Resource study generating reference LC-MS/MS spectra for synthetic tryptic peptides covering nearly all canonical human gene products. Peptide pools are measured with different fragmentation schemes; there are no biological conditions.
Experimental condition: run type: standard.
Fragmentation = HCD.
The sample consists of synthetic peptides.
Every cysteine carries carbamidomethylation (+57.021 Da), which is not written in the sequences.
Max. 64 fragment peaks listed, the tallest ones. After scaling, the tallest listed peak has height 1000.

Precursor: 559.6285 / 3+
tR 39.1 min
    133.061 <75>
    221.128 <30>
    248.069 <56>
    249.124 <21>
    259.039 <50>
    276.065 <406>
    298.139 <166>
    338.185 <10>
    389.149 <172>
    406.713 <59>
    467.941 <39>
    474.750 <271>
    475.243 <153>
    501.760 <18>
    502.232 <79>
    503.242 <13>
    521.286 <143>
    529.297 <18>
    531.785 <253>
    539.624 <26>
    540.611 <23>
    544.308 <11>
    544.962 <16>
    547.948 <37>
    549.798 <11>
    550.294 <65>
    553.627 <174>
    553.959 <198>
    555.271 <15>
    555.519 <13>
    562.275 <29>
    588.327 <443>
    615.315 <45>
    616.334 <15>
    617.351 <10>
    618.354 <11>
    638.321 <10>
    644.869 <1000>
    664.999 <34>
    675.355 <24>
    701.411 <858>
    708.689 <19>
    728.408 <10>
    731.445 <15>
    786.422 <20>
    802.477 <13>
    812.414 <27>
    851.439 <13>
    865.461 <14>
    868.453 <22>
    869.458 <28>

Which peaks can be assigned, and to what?
562.275 (y4+), 675.355 (y5+ +L), 338.185 (y5++), 812.414 (y6+ +H), 406.713 (y6++), 475.243 (y7++ +H), 531.785 (y8++ +I), 588.327 (y9++ +L), 644.869 (y10++ +L), 701.411 (y11++ +I), 467.941 (y11+++), 521.286 (y12+++ +C), 276.065 (b2+ +DC), 389.149 (b3+ +I), 502.232 (b4+ +L), 615.315 (b5+ +L), 728.408 (b6+ +I), 865.461 (b7+ +H), 501.760 (b8++ +H), 638.321 (b10++ +LC), 248.069 (a2+), 553.627 (prec-H2O+++), 553.959 (prec-NH3+++)

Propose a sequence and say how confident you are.
- DCILLIHHLCINR (confidence 0.99)